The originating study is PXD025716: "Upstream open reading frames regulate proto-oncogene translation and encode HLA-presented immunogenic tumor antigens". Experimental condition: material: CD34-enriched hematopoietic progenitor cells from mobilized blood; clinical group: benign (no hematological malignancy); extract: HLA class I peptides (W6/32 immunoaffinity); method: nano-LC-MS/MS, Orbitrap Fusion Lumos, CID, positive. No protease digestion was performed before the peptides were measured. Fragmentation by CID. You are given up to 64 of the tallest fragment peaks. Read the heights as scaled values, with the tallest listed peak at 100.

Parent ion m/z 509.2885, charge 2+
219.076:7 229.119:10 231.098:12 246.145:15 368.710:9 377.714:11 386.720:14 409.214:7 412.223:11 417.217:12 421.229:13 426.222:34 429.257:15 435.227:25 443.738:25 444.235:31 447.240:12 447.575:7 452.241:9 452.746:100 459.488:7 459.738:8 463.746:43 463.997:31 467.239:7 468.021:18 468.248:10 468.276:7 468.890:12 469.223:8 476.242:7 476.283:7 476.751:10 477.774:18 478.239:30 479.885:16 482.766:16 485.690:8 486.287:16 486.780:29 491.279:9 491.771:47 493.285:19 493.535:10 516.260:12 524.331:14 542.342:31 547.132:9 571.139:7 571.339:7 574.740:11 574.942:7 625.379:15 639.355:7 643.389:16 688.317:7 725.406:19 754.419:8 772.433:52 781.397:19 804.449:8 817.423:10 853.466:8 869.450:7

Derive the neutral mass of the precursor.
1016.562 Da [(m/z − 1.00728) × 2].

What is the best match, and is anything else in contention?
GRSKLTENL (0.99)

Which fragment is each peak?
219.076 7 none
229.119 10 y2-NH3
231.098 12 none
246.145 15 y2
368.710 9 none
377.714 11 b7-H2O 2+
386.720 14 b7 2+
409.214 7 none
412.223 11 none
417.217 12 none
421.229 13 none
426.222 34 none
429.257 15 b4
435.227 25 b8-NH3 2+
443.738 25 b8 2+
444.235 31 none
447.240 12 none
447.575 7 none
452.241 9 none
452.746 100 none
459.488 7 none
459.738 8 none
463.746 43 none
463.997 31 none
467.239 7 none
468.021 18 none
468.248 10 none
468.276 7 none
468.890 12 none
469.223 8 none
476.242 7 none
476.283 7 none
476.751 10 none
477.774 18 none
478.239 30 none
479.885 16 none
482.766 16 none
485.690 8 none
486.287 16 none
486.780 29 none
491.279 9 none
491.771 47 none
493.285 19 none
493.535 10 none
516.260 12 none
524.331 14 b5-H2O
542.342 31 b5
547.132 9 none
571.139 7 none
571.339 7 none
574.740 11 none
574.942 7 none
625.379 15 b6-H2O
639.355 7 none
643.389 16 b6
688.317 7 none
725.406 19 none
754.419 8 b7-H2O
772.433 52 b7
781.397 19 none
804.449 8 y7
817.423 10 none
853.466 8 none
869.450 7 b8-NH3

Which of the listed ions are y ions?
y2 and y7.

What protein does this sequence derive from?
Cyclin-dependent kinase 18 (CDK18, Q07002), residues 161 to 169 (shared; other genes: 1).